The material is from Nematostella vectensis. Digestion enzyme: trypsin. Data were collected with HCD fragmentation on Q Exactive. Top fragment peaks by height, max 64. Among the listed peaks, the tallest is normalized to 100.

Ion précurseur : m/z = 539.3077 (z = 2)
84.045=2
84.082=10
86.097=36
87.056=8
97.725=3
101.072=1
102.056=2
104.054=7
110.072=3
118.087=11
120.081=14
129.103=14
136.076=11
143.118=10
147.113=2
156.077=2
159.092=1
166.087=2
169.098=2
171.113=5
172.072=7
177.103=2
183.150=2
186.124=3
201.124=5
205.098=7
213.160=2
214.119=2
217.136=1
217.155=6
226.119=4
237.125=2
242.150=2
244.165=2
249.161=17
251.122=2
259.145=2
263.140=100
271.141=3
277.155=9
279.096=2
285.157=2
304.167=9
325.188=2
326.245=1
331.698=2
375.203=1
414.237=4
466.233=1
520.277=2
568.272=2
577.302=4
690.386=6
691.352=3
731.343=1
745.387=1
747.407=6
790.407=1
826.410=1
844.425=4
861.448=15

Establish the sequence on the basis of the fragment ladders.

Precursor neutral mass is 1076.601 Da (m/z 539.3077, charge state 2+).

Reading the b ions from the N-terminus, with a proton (1.007) as the start:
b2 171.113: +170.106 = perhaps A + V, or G + L/I (order unknown)
b4 414.237: +243.124 = perhaps D + K, or R + S (order unknown)
b5 577.302: +163.065 = Y
b6 690.386: +113.084 = L/I
b7 747.407: +57.021 = G
b8 861.448: +114.041 = N
Delta (MH+ - H2O - last b): 198.15 = possibly V + V

Partial sequence: [170.106 Da][243.124 Da]YLGN[198.15 Da]. L stands for leucine or isoleucine, which have the same mass.

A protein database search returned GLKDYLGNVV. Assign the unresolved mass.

Gap 170.106 -> GL (170.106)
Gap 243.124 -> KD (243.122)
Gap 198.15 -> VV (198.137)
Calculated mass 1076.587 Da; observed 1076.601 Da.

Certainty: very high, 99%
Ions assigned:
mz,ion
118.087,y(1)
217.155,y(2)
171.113,b(2)
414.237,b(4)
577.302,b(5)
690.386,b(6)
747.407,b(7)
861.448,b(8)
844.425,b(8)-NH3
143.118,a(2)
271.141,internal GNV
285.157,internal LGN
520.277,internal LKDY
84.082,imm(K-NH3)
86.097,imm(L/I)
87.056,imm(N)
136.076,imm(Y)